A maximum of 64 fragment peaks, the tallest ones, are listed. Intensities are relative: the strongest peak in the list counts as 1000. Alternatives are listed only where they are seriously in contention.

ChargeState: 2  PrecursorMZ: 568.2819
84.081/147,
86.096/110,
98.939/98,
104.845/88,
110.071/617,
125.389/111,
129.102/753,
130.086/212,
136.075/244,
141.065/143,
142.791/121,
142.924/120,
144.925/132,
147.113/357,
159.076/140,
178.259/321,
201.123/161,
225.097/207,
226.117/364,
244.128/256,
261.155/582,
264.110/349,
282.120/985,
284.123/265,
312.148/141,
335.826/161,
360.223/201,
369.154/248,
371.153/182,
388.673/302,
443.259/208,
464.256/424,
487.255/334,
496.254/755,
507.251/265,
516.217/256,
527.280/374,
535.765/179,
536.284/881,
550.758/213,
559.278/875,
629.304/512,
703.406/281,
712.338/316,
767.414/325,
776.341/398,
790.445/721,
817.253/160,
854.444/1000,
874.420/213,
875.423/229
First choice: SGHSFIM[Oxidation]VNK
Confidence in the match: 99%
Modified residues: oxidation on M7
Formula: C49H78N14O15S
Theoretical neutral mass: 1134.5492 Da
Error: +0.1 ppm
Matched intensity: 72%
Bonds covered: 8 of 9
Measured neutral mass: 1134.549 Da
Cleavage: one end was not made by the enzyme
Residues the ladder does not order: S1-G2
Identified fragments: 147.113: y1 +K; 261.155: y2 +N; 360.223: y3 +V; 767.414: y6 +FIM[Oxidation]; 854.444: y7 +S; 496.254: y8++ +H; 282.120: b3 +SGH; 369.154: b4 +S; 516.217: b5 +F; 629.304: b6 +I; 776.341: b7 +M[Oxidation]; 388.673: b7++; 129.102: y1-H2O; 130.086: y1-NH3; 244.128: y2-NH3; 443.259: y4-CH4SO; 790.445: y7-CH4SO; 464.256: y8-CH4SO++; 487.255: y8-H2O++; 264.110: b3-H2O; 712.338: b7-CH4SO; 536.284: precursor-CH4SO++; 559.278: precursor-H2O++; 225.097: internal HS; 84.081: imm K-NH3; 86.096: imm L/I; 110.071: imm H

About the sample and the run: Proteins were cut into peptides with trypsin. Fragmented by HCD.